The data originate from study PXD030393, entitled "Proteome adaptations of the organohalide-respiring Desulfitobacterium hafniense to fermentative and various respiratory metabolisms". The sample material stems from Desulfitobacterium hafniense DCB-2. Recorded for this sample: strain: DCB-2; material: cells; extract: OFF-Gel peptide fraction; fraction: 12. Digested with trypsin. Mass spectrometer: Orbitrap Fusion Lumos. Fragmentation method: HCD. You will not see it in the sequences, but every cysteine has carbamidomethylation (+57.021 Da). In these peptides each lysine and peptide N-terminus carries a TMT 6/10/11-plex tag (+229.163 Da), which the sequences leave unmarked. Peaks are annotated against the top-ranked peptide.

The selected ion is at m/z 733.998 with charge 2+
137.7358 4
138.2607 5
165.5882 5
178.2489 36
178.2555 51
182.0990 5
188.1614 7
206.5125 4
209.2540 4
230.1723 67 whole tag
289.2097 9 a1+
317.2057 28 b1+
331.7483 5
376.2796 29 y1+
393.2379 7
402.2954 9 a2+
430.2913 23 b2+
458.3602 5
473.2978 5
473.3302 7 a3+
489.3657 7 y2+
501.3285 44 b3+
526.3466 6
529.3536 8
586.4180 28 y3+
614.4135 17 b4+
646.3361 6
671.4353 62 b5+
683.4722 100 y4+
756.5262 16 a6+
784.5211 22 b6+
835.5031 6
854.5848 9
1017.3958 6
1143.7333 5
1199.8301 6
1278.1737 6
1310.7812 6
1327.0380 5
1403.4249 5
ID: SIALGIPPLK (tentative); alternatively SIALGLPPLK (tentative)